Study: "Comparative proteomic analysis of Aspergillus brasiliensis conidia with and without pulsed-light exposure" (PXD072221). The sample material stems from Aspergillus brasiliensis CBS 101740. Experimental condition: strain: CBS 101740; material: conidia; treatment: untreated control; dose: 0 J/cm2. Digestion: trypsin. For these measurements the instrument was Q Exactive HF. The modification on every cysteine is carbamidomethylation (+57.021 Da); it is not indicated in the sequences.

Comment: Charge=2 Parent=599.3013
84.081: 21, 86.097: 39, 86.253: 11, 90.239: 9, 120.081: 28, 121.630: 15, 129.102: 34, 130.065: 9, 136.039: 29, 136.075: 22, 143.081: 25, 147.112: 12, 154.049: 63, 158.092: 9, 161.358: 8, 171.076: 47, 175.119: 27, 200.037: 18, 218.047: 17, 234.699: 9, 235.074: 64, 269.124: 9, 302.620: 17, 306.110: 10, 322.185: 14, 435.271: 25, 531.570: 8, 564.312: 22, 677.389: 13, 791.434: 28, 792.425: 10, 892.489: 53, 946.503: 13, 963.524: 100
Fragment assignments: 175.119 is y1 | 322.185 is y2 | 435.271 is y3 | 564.312 is y4 | 677.389 is y5 | 791.434 is y6 | 892.489 is y7 | 963.524 is y8 | 235.074 is b2 | 306.110 is b3 | 158.092 is y1-NH3 | 946.503 is y8-NH3 | 171.076 is b2-CH4SO | 86.097 is imm L/I | 120.081 is imm F
Best candidate: SM[+15.9949]ATNLEIFR (99%)
Formula: C51H84N14O17S
Precursor mass error: +1.7 ppm
Backbone bonds with an ion: 8 of 9
Taxon: Aspergillus brasiliensis
Neutral mass: 1196.588 Da